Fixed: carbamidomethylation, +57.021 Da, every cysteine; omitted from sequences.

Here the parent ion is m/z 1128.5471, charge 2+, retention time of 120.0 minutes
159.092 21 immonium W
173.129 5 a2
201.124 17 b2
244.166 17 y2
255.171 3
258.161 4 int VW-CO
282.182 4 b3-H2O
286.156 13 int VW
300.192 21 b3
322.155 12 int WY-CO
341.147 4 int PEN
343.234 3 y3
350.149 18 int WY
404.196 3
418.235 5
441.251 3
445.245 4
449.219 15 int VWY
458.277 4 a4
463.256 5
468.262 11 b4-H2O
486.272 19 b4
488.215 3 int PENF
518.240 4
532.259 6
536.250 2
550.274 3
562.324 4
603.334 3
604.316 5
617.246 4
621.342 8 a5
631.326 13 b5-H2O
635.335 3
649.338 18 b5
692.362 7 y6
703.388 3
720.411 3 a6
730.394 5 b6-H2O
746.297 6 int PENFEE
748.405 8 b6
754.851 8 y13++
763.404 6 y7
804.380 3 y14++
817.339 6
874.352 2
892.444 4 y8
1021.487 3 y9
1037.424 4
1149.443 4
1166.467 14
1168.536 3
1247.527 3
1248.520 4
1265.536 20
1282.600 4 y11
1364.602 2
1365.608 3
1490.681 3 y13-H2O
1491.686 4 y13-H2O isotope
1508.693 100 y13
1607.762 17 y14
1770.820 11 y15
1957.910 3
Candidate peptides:
* SLVWYVPENFEEAGYEVPK 99%
Formula: C107H150N22O32
Matched intensity: 77%
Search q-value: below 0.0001
Order not fixed by the main ion series: S1-L2, P7-E8, N9-F10, G14-E16, P18-K19

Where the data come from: Cleaved with trypsin. Mass spectrometer used: Q Exactive.